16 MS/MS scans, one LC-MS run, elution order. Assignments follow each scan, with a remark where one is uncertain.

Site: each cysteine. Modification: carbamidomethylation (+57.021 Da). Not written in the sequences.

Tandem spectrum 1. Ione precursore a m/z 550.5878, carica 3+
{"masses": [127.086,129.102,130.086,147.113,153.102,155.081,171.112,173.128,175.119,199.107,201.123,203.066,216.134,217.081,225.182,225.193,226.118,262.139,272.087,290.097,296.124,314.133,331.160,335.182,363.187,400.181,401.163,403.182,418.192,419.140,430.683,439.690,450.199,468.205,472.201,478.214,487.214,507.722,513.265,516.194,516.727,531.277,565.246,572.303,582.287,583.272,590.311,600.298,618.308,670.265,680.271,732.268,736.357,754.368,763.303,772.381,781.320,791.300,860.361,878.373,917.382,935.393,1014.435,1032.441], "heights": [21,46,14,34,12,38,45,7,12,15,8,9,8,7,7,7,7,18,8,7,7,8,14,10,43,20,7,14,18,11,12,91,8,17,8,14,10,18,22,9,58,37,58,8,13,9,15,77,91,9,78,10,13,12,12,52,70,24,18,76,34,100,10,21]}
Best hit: KSDSLSPGPTDSDTDK [very strong]
Intensity explained: 86%; Backbone bonds with an ion: 14 of 15; Residues the ladder does not order: K1-S2
Interpreted peaks: 127.086 (int. PG-CO), 129.102 (y1-H2O), 130.086 (y1-NH3), 147.113 (y1), 155.081 (int. PG), 173.128 (int. SL-CO), 199.107 (b2-NH3), 201.123 (int. SL), 203.066 (int. SD), 216.134 (b2), 217.081 (int. TD), 262.139 (y2), 272.087 (int. SDS-H2O), 290.097 (int. SDS), 314.133 (b3-NH3), 331.160 (b3), 363.187 (y3), 400.181 (b4-H2O), 401.163 (b4-NH3), 403.182 (int. SDSL), 418.192 (b4), 419.140 (int. TDSD), 430.683 (y8-H2O++), 439.690 (y8++), 468.205 (y9++), 478.214 (y4), 507.722 (y10-H2O++), 513.265 (b5-H2O), 516.194 (int. PTDSD), 516.727 (y10++), 531.277 (b5), 565.246 (y5), 590.311 (a6), 600.298 (b6-H2O), 618.308 (b6), 680.271 (y6), 754.368 (b8-H2O), 763.303 (y7-H2O), 772.381 (b8), 781.320 (y7), 860.361 (y8-H2O), 878.373 (y8), 917.382 (y9-H2O), 935.393 (y9), 1014.435 (y10-H2O), 1032.441 (y10)

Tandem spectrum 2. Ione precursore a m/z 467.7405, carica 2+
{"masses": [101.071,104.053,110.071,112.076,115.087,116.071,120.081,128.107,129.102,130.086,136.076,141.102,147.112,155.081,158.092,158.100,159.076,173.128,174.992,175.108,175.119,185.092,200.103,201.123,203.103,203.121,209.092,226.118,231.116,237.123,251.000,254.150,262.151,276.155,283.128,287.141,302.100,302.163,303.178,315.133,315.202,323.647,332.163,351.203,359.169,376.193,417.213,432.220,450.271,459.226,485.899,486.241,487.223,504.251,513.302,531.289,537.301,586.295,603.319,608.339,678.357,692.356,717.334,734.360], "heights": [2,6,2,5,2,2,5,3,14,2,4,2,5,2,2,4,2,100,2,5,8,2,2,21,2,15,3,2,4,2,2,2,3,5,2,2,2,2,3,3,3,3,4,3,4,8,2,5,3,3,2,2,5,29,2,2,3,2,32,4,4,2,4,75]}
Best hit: SIMVQNSR [very strong]
Intensity explained: 72%; Backbone bonds with an ion: 6 of 7; Residues the ladder does not order: S1-I2
Interpreted peaks: 101.071 (immonium Q), 104.053 (immonium M), 158.092 (y1-NH3), 173.128 (a2), 175.119 (y1), 201.123 (b2), 203.121 (int. MV-CO), 231.116 (int. MV), 262.151 (y2), 302.163 (y5++), 332.163 (b3), 359.169 (y3-NH3), 376.193 (y3), 459.226 (parent-NH3++), 486.241 (y4-H2O), 487.223 (y4-NH3), 504.251 (y4), 586.295 (y5-NH3), 603.319 (y5), 717.334 (y6-NH3), 734.360 (y6)

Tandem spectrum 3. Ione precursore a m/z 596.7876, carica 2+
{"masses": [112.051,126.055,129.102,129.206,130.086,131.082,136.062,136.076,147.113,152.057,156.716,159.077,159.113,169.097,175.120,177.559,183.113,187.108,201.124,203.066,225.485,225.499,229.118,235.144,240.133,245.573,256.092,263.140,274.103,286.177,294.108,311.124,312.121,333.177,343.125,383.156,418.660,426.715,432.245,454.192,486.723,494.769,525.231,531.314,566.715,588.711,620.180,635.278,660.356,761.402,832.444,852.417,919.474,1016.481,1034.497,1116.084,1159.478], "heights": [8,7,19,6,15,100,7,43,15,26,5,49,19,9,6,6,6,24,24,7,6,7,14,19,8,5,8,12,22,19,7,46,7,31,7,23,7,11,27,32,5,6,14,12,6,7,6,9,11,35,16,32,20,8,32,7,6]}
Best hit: SADSATEVVGEK [very strong]
Intensity explained: 50%; Backbone bonds with an ion: 9 of 11; Residues the ladder does not order: S1-A2, G10-E11
Interpreted peaks: 129.102 (y1-H2O), 130.086 (y1-NH3), 131.082 (a2), 147.113 (y1), 159.077 (b2), 201.124 (int. EV-CO), 203.066 (int. DS), 229.118 (int. EV), 256.092 (b3-H2O), 274.103 (b3), 333.177 (y3), 343.125 (b4-H2O), 432.245 (y4), 531.314 (y5), 660.356 (y6), 761.402 (y7), 832.444 (y8), 919.474 (y9), 1016.481 (y10-H2O), 1034.497 (y10)

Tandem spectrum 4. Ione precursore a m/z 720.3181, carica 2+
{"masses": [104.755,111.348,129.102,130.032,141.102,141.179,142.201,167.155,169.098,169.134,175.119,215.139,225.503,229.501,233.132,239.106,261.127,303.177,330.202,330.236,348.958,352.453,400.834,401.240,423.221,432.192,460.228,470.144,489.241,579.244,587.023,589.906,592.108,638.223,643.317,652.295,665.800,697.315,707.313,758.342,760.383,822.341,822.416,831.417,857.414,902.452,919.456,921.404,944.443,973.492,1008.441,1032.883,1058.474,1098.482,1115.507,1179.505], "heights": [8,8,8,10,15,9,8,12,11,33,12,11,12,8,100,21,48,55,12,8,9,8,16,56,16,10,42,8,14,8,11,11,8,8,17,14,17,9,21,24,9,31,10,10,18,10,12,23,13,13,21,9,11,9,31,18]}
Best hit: M[Oxidation]LGNSVDAM[Oxidation]ADGAR [very strong]
Intensity explained: 46%; Backbone bonds with an ion: 8 of 13; Residues the ladder does not order: M1-L2, G3-N4, A8-M9, A10-D11, G12-A13
Interpreted peaks: 175.119 (y1), 233.132 (a2), 261.127 (b2), 303.177 (y3), 432.192 (b4), 489.241 (y5), 643.317 (y7-CH4SO), 707.313 (y7), 758.342 (y8-CH4SO), 822.341 (y8), 857.414 (y9-CH4SO), 921.404 (y9), 944.443 (y10-CH4SO), 1008.441 (y10), 1115.507 (y12-CH4SO), 1179.505 (y12)

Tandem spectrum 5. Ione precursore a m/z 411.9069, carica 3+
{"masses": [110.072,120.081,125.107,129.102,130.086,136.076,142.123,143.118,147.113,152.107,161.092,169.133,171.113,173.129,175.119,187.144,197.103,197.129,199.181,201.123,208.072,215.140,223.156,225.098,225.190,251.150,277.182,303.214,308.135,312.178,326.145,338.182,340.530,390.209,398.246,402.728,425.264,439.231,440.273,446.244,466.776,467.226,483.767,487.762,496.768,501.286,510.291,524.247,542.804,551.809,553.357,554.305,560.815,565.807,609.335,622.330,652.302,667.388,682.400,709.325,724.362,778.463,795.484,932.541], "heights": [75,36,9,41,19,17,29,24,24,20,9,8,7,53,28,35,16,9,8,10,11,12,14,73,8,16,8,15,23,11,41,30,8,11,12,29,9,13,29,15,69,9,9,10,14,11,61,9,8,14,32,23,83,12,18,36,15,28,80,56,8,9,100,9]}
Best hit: LTSHLELHRK [very strong]
Intensity explained: 62%; Backbone bonds with an ion: 9 of 9; Residues the ladder does not order: none
Interpreted peaks: 110.072 (immonium H), 129.102 (y1-H2O), 130.086 (y1-NH3), 147.113 (y1), 187.144 (a2), 197.103 (int. SH-CO), 197.129 (b2-H2O), 215.140 (b2), 223.156 (int. HL-CO), 225.098 (int. SH), 251.150 (int. HL), 277.182 (y4++), 303.214 (y2), 308.135 (int. TSH-H2O), 326.145 (int. TSH), 338.182 (int. SHL), 340.530 (y8+++), 398.246 (y6++), 439.231 (b4), 440.273 (y3), 466.776 (y7++), 467.226 (int. SHLE), 501.286 (y8-H2O++), 510.291 (y8++), 551.809 (y9-H2O++), 553.357 (y4), 560.815 (y9++), 682.400 (y5), 778.463 (y6-NH3), 795.484 (y6), 932.541 (y7)

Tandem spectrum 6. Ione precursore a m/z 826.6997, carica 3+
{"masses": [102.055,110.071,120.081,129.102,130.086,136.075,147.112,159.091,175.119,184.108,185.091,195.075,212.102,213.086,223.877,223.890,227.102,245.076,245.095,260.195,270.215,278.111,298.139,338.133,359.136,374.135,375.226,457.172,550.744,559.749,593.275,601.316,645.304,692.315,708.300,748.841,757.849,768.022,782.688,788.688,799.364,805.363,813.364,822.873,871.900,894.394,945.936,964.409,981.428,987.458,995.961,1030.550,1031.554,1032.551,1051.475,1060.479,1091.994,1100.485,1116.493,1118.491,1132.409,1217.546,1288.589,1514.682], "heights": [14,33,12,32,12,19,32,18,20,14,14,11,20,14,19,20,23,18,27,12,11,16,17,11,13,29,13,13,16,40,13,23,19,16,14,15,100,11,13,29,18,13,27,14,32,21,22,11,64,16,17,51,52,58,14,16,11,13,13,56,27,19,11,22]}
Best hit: NPM[Oxidation]ETFVEPEAVHSSVDESTEK [very strong]
Intensity explained: 62%; Backbone bonds with an ion: 14 of 21; Residues the ladder does not order: T5-F6, V7-E8, P9-E10, S15-V16, E18-E21
Interpreted peaks: 102.055 (immonium E), 110.071 (immonium H), 120.081 (immonium F), 129.102 (y1-H2O), 130.086 (y1-NH3), 147.112 (y1), 184.108 (a2), 195.075 (b2-NH3), 212.102 (b2), 227.102 (int. EP), 245.076 (int. DE), 245.095 (int. PM[Oxidation]), 298.139 (int. PEA), 359.136 (b3), 374.135 (int. PM[Oxidation]E), 550.744 (y10-H2O++), 559.749 (y10++), 593.275 (y5), 708.300 (y6), 748.841 (y14-H2O++), 757.849 (y14++), 788.688 (y21+++), 805.363 (parent-CH4SO+++), 813.364 (y15-H2O++), 871.900 (y16++), 894.394 (y8), 964.409 (b8), 981.428 (y9), 987.458 (y18-NH3++), 995.961 (y18++), 1051.475 (y19-H2O++), 1060.479 (y19++), 1100.485 (y10-H2O), 1118.491 (y10), 1217.546 (y11), 1288.589 (y12), 1514.682 (y14)

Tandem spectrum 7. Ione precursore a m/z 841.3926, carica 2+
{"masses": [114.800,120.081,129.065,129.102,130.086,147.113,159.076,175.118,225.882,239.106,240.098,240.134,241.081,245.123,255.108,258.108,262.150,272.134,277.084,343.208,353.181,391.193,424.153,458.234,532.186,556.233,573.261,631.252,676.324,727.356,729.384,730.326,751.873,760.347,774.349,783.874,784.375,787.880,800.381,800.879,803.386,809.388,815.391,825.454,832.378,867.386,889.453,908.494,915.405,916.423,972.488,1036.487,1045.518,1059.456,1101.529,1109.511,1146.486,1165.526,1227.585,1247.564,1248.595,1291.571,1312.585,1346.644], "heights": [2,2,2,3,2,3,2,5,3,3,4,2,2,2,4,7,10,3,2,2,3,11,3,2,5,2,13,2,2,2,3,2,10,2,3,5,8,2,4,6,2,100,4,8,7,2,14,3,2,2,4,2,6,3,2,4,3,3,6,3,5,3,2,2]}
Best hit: DRVSDLETM[Oxidation]LDESR [very strong]
Intensity explained: 63%; Backbone bonds with an ion: 8 of 13; Residues the ladder does not order: V3-S4, L6-E7, T8-D11
Interpreted peaks: 175.118 (y1), 245.123 (y2-NH3), 255.108 (b2-NH3), 262.150 (y2), 272.134 (b2), 343.208 (a3), 391.193 (y3), 458.234 (b4), 556.233 (b5-NH3), 573.261 (b5), 751.873 (y13-CH4SO++), 783.874 (y13++), 784.375 (y13++ 13C), 803.386 (y7-CH4SO), 809.388 (parent-CH4SO++), 815.391 (b7), 832.378 (parent-H2O++), 867.386 (y7), 1045.518 (y9-CH4SO), 1109.511 (y9), 1227.585 (b11-CH4SO), 1247.564 (y11-CH4SO), 1291.571 (b11), 1346.644 (y12-CH4SO)

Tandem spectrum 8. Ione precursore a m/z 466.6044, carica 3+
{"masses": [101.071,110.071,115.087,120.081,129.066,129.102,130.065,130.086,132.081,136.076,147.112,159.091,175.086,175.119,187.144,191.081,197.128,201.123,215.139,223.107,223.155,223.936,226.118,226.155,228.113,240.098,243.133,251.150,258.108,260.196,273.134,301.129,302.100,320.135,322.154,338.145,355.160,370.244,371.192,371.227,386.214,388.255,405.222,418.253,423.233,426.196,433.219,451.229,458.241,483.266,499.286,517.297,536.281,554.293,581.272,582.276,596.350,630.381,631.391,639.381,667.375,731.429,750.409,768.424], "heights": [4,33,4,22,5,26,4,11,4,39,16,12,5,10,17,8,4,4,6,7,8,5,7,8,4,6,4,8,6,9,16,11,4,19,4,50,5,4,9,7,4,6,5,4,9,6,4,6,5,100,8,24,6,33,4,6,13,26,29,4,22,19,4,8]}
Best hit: KPQEALTLEQLK [very strong]
Intensity explained: 33%; Backbone bonds with an ion: 8 of 11; Residues the ladder does not order: K1-P2, Q3-A5
Interpreted peaks: 101.071 (immonium Q), 129.102 (y1-H2O), 130.086 (y1-NH3), 147.112 (y1), 226.155 (b2), 260.196 (y2), 355.160 (int. PQE), 370.244 (y3-H2O), 371.192 (int. LEQ), 371.227 (y3-NH3), 388.255 (y3), 426.196 (int. PQEA), 499.286 (y4-H2O), 517.297 (y4), 536.281 (b5-H2O), 554.293 (b5), 630.381 (y5), 639.381 (a6), 667.375 (b6), 731.429 (y6), 750.409 (b7-H2O), 768.424 (b7)

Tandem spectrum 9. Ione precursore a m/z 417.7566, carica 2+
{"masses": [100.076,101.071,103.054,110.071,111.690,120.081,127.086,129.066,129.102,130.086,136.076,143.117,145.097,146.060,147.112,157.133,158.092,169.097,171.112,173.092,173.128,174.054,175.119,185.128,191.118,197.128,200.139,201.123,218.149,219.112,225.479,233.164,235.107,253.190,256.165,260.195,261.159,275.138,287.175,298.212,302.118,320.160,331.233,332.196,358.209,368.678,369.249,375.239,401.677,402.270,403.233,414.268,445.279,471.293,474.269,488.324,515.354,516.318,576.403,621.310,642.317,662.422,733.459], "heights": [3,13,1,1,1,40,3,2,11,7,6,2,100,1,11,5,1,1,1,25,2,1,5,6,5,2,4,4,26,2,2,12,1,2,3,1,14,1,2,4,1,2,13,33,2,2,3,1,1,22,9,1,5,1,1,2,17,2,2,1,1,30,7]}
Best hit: TAFLAIAK [very strong]
Intensity explained: 85%; Backbone bonds with an ion: 7 of 7; Residues the ladder does not order: none
Interpreted peaks: 120.081 (immonium F), 129.102 (y1-H2O), 130.086 (y1-NH3), 145.097 (a2), 147.112 (y1), 157.133 (int. LA-CO), 173.092 (b2), 185.128 (int. LA), 191.118 (int. AF-CO), 200.139 (y2-H2O), 201.123 (y2-NH3), 218.149 (y2), 219.112 (int. AF), 233.164 (int. FL-CO), 256.165 (int. AIA), 261.159 (int. FL), 298.212 (int. LAI), 320.160 (b3), 331.233 (y3), 332.196 (int. AFL), 369.249 (int. LAIA), 402.270 (y4), 403.233 (int. AFLA), 445.279 (int. FLAI), 515.354 (y5), 662.422 (y6), 733.459 (y7)

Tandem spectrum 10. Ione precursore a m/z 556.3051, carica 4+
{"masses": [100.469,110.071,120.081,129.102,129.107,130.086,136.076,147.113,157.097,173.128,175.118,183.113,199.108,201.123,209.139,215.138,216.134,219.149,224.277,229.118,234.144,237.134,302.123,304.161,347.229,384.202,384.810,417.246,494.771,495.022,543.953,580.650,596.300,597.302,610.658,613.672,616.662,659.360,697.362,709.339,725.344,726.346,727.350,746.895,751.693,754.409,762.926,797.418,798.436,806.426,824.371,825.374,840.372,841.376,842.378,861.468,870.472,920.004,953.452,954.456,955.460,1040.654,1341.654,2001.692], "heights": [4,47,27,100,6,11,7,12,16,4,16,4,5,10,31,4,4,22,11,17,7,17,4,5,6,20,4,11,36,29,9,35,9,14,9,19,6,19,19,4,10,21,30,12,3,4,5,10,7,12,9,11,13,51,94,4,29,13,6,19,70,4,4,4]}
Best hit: FVHVGSAGVTRPERPGLDLSK [strong]
Intensity explained: 41%; Backbone bonds with an ion: 7 of 20; Residues the ladder does not order: F1-V2, G5-A7, G8-D18
Interpreted peaks: 110.071 (immonium H), 120.081 (immonium F), 129.102 (y1-H2O), 130.086 (y1-NH3), 147.113 (y1), 216.134 (y2-H2O), 219.149 (a2), 234.144 (y2), 347.229 (y3), 384.202 (b3), 494.771 (y19++++), 495.022 (y19++++ 13C), 580.650 (y17+++), 613.672 (y18+++), 659.360 (y19+++), 754.409 (y14-NH3++), 762.926 (y14++), 861.468 (y17-H2O++), 870.472 (y17++), 920.004 (y18++)

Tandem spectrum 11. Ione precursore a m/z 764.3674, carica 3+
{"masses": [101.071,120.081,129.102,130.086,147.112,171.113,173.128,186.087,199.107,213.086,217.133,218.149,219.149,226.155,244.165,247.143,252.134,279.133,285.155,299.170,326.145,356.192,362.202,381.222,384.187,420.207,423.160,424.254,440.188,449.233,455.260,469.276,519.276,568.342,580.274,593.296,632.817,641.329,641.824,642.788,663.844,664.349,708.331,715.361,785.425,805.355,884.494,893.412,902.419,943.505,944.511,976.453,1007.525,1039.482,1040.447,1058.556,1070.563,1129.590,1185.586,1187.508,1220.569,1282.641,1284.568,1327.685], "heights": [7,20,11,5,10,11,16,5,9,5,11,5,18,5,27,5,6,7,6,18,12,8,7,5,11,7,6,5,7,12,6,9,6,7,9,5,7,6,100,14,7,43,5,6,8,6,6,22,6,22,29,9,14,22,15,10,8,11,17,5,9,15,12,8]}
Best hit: IGQVAVGGPGGNPFM[Oxidation]GQQMSSQK [very strong]
Intensity explained: 34%; Backbone bonds with an ion: 14 of 22; Residues the ladder does not order: I1-G2, V4-A5, P9-N12, G16-Q17, S21-Q22
Interpreted peaks: 101.071 (immonium Q), 120.081 (immonium F), 129.102 (y1-H2O), 130.086 (y1-NH3), 147.112 (y1), 171.113 (b2), 285.155 (int. GQV), 299.170 (b3), 326.145 (int. PGGN), 356.192 (int. GQVA), 362.202 (y3), 449.233 (y4), 469.276 (b5), 568.342 (b6), 580.274 (y5), 642.788 (y11++), 708.331 (y6), 805.355 (y15++), 893.412 (y8), 976.453 (y9-CH4SO), 1007.525 (b12), 1040.447 (y9), 1187.508 (y10), 1220.569 (y11-CH4SO), 1284.568 (y11)

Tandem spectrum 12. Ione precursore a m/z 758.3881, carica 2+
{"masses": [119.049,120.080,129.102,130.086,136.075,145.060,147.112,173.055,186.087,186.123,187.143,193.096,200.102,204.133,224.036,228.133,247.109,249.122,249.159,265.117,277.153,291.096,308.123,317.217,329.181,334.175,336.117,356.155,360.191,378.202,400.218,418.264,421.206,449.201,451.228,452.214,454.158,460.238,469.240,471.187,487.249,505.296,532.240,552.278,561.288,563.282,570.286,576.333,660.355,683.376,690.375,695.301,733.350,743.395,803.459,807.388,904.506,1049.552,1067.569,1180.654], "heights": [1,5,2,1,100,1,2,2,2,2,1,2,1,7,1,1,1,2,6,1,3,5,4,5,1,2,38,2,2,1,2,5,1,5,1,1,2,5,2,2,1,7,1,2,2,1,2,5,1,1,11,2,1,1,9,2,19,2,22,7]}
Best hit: DGYLYTINASTLGK [very strong]
Intensity explained: 85%; Backbone bonds with an ion: 12 of 13; Residues the ladder does not order: D1-G2
Interpreted peaks: 129.102 (y1-H2O), 130.086 (y1-NH3), 136.075 (immonium Y), 145.060 (a2), 147.112 (y1), 173.055 (b2), 186.087 (int. NA), 186.123 (y2-H2O), 204.133 (y2), 228.133 (int. IN), 247.109 (int. YT-H2O), 249.159 (int. YL-CO), 265.117 (int. YT), 277.153 (int. YL), 308.123 (a3), 317.217 (y3), 329.181 (int. TIN), 334.175 (int. GYL), 336.117 (b3), 360.191 (int. LYT-H2O), 378.202 (int. LYT), 400.218 (int. TINA), 418.264 (y4), 421.206 (a4), 449.201 (b4), 505.296 (y5), 576.333 (y6), 690.375 (y7), 695.301 (b6-H2O), 803.459 (y8), 904.506 (y9), 1049.552 (y10-H2O), 1067.569 (y10), 1180.654 (y11)
Probable second peptide in the scan: FEDNFDATSNLNVM[Oxidation]VTPTDK (3+), giving 460.238 (y4), 561.288 (y5), 660.355 (y6), 807.388 (y7)

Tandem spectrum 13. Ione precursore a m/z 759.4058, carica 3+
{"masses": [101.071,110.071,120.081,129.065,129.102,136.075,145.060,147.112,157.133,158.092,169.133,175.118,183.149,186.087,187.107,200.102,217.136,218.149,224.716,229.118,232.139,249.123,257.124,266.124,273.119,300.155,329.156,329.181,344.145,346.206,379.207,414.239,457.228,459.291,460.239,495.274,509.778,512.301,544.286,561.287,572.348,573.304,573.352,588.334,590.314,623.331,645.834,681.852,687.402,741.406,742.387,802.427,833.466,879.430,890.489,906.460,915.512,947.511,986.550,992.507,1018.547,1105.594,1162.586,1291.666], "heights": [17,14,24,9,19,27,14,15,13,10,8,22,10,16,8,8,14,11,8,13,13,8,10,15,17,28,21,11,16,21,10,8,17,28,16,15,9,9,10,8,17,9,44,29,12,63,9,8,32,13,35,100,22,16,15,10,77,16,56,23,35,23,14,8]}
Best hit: IMIHQPLGGASGQAIDVEIQAK [very strong]
Intensity explained: 65%; Backbone bonds with an ion: 15 of 21; Residues the ladder does not order: I1-H4, P6-L7, S11-Q13
Interpreted peaks: 101.071 (immonium Q), 110.071 (immonium H), 129.065 (int. GA), 129.102 (y1-H2O), 145.060 (int. SG), 147.112 (y1), 158.092 (int. GQ-CO), 186.087 (int. GQ), 200.102 (int. QA), 217.136 (a2), 218.149 (y2), 229.118 (int. ID), 257.124 (int. GQA), 266.124 (int. HQ), 273.119 (int. SGQ), 300.155 (int. AID), 329.181 (y3-NH3), 344.145 (int. DVE), 346.206 (y3), 379.207 (int. IHQ), 457.228 (int. IDVE), 459.291 (y4), 495.274 (b4), 509.778 (b10++), 544.286 (b11-H2O++), 588.334 (y5), 623.331 (b5), 645.834 (b13++), 687.402 (y6), 802.427 (y7), 833.466 (b7), 890.489 (b8), 915.512 (y8), 947.511 (b9), 986.550 (y9), 1018.547 (b10)

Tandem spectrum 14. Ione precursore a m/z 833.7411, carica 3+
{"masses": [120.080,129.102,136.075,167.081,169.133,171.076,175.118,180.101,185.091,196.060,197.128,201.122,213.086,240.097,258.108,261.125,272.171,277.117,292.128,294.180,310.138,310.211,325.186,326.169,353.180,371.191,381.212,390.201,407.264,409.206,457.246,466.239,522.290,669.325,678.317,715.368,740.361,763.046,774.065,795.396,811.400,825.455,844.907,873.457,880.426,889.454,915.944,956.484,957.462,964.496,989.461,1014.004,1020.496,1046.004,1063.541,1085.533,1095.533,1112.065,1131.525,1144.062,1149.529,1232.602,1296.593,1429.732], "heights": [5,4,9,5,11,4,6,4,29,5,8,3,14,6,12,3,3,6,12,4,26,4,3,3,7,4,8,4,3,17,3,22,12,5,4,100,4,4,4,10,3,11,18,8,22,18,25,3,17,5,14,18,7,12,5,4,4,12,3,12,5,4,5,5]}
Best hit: DPPVLM[Oxidation]AAGSDPALWQRPDSFGR [very strong]
Intensity explained: 77%; Backbone bonds with an ion: 12 of 22; Residues the ladder does not order: G9-D11, P12-R17, P18-D19, S20-G22
Interpreted peaks: 120.080 (immonium F), 169.133 (int. PV-CO), 175.118 (y1), 185.091 (a2), 197.128 (int. PV), 213.086 (b2), 261.125 (int. LM[Oxidation]), 292.128 (b3-H2O), 294.180 (int. PPV), 310.138 (b3), 310.211 (int. PVL), 381.212 (a4), 407.264 (int. PPVL), 409.206 (b4), 457.246 (int. PVLM[Oxidation]), 466.239 (y4), 522.290 (b5), 669.325 (b6), 678.317 (y6), 715.368 (y12++), 740.361 (b7), 763.046 (y21+++), 795.396 (y22+++), 811.400 (b8), 844.907 (y15++), 880.426 (y16++), 915.944 (y17++), 957.462 (y18-CH4SO++), 989.461 (y18++), 1014.004 (y19-CH4SO++), 1046.004 (y19++), 1063.541 (y20-CH4SO++), 1095.533 (y20++), 1112.065 (y21-CH4SO++), 1131.525 (y9-NH3), 1144.062 (y21++), 1149.529 (b12-H2O), 1429.732 (y12)

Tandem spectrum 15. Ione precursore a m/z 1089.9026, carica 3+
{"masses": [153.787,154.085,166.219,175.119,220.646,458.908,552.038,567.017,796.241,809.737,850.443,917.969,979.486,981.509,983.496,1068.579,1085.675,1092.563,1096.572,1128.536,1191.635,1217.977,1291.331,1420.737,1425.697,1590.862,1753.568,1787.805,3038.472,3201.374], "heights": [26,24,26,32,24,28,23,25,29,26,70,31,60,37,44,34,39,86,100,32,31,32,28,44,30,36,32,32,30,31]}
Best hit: IVSDRNPSNLPWGELGIDLVIEGTGVFVDR [weak]
Interpreted peaks: 175.119 (y1), 850.443 (y8), 979.486 (y9), 983.496 (b9), 1068.579 (a10), 1092.563 (y10), 1096.572 (b10), 1191.635 (y11)

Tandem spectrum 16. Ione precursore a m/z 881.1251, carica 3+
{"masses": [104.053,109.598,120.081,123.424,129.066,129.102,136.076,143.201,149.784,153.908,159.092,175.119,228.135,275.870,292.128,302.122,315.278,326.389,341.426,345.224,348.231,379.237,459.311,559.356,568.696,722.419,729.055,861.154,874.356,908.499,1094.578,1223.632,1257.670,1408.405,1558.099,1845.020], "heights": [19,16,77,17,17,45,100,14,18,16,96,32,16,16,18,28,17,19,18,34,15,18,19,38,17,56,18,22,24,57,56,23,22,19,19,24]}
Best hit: GGALGPVNIAYSGVYQWWYTIGLR [strong]
Intensity explained: 48%; Backbone bonds with an ion: 6 of 23; Residues the ladder does not order: G1-Q16, T20-I21, G22-L23
Interpreted peaks: 129.066 (int. GA), 136.076 (immonium Y), 159.092 (immonium W), 175.119 (y1), 228.135 (int. NI), 292.128 (int. YQ), 345.224 (y3), 559.356 (y5), 722.419 (y6), 908.499 (y7), 1094.578 (y8)

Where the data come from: The study asks how loss of mitochondrial tRNA and ribosomal protein genes has reshaped the mitochondrial translation machinery, by comparing proteomes of purified mitochondria, purified chloroplasts and total leaf tissue across flowering plants with different mitochondrial gene content. Two biological replicates were taken per species and sample type. This subset holds the Arabidopsis thaliana purified chloroplast replicates. Recorded for this sample: organism: Arabidopsis thaliana; strain: Col-0; material: purified chloroplasts from rosette leaves; time: about 9 weeks after sowing; medium: potting mix, short day (10 h light); extract: PreOmics iST lysis, S-trap tryptic digest. The peptides come from proteins digested with trypsin. The spectra come from Q Exactive HF, and fragmentation was by HCD.